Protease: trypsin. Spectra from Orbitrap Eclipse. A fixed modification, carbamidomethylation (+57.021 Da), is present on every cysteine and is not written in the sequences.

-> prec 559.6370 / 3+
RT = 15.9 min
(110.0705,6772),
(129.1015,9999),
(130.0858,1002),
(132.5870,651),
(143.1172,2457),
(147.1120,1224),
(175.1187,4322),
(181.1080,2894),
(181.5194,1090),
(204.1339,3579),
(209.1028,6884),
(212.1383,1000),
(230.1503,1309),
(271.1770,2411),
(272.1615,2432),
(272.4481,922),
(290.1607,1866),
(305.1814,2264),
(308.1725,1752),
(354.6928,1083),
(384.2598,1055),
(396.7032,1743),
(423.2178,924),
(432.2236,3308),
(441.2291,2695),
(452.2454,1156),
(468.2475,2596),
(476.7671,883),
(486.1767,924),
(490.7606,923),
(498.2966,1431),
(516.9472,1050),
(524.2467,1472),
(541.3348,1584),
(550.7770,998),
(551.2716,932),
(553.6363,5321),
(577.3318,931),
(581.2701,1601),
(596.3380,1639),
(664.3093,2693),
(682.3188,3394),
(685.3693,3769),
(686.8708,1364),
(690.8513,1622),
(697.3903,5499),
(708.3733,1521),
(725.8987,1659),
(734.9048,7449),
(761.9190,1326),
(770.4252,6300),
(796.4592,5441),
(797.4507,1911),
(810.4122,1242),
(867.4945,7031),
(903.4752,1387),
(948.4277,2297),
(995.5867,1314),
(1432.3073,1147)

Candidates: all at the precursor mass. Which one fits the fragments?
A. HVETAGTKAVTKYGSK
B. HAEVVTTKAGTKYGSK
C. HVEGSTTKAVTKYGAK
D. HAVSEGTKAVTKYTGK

D

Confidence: near certain
Matched peaks: 129.10 -> y1-H2O | 734.90 -> y14^2 | 867.49 -> y8 | 209.10 -> b2 | 110.07 -> imm H | 770.43 -> y15^2 | 697.39 -> y6 | 796.46 -> y7 | 553.64 -> precursor-H2O^3 | 685.37 -> y13^2 | 204.13 -> y2 | 682.32 -> b7 | 432.22 -> b9-H2O^2 | 181.11 -> a2 | 441.23 -> b9^2 | 664.31 -> b7-H2O | 468.25 -> y4 | 272.16 -> AVT internal | 305.18 -> y3 | 290.16 -> b3-H2O | 308.17 -> b3 | 396.70 -> b8-H2O^2 | 725.90 -> y14-H2O^2 | 596.34 -> y5 | 581.27 -> b6 | 524.25 -> b5 | 498.30 -> y9^2 | 686.87 -> b13^2 | 761.92 -> y15-NH3^2 | 995.59 -> y9 | 230.15 -> TK internal | 810.41 -> b8 | 147.11 -> y1 | 130.09 -> y1-NH3 | 212.14 -> TK-H2O internal | 577.33 -> y11^2 | 490.76 -> b10^2